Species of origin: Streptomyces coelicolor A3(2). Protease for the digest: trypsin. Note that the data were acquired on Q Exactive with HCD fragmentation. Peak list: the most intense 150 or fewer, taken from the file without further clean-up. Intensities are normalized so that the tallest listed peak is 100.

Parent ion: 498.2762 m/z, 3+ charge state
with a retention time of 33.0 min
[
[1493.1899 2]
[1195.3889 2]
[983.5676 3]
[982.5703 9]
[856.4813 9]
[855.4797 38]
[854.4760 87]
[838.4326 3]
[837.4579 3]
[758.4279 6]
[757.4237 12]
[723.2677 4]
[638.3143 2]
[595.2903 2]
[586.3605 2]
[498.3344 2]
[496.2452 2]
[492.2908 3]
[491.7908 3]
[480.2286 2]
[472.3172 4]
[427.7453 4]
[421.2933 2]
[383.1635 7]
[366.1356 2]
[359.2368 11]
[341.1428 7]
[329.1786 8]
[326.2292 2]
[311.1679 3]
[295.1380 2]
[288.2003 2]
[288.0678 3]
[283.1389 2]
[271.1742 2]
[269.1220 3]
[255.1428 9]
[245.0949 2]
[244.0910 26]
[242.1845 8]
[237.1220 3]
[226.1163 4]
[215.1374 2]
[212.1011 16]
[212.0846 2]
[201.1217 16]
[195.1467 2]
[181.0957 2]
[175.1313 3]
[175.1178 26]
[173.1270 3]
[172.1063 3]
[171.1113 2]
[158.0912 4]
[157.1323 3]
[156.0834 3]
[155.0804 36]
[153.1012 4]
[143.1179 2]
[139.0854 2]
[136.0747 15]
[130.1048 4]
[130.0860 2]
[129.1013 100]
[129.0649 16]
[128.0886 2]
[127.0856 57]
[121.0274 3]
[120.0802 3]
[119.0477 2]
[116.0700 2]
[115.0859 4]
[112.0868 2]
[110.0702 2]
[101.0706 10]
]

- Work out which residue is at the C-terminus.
  The residue is arginine (R).

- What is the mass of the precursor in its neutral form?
  1491.807 Da, calculated as (m/z − 1.00728) × 3.

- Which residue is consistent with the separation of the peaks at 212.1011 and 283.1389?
  The residue matching the gap of 71.0378 is alanine (A), residue mass 71.0371.

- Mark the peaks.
  y1 +R 175.1178
y2 +L 288.2003
y3 +A 359.2368
y4 +L 472.3172
y5 +N 586.3605
y7 +GN 757.4237
y8 +P 854.4760
y8++ 427.7453
y9 +K 982.5703
y9++ 491.7908
b2 +GP 155.0804
b3 +G 212.1011
b4 +A 283.1389
y1-NH3 158.0912
y2-NH3 271.1742
y8-NH3 837.4579
b7-H2O++ 311.1679
a2 127.0856
a4 255.1428
internal-GA-CO 101.0706
internal-GA 129.0649
internal-PGA 226.1163
internal-IK 242.1845
internal-GAD 244.0910
internal-PGN 269.1220
internal-PGAD 341.1428
internal-PGNN 383.1635
internal-PGNNL 496.2452
imm(R-NH3) 112.0868
a2 iso1 128.0886
b2 iso1 156.0834
internal-GAD iso1 245.0949
y9++ iso1 492.2908
y7 iso1 758.4279
y8 iso1 855.4797
y8 iso2 856.4813
y9 iso1 983.5676

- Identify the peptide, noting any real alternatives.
  1. GPGADIKPGNNLALR 99%

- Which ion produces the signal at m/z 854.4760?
  Ion: y8. m/z: 854.4760. Corresponds to the last 8 residues (PGNNLALR), charge 1+.

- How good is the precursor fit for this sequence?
  With a calculated m/z of 498.2792, the error comes to -6.0 ppm.

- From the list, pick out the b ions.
  b2, b3 and b4.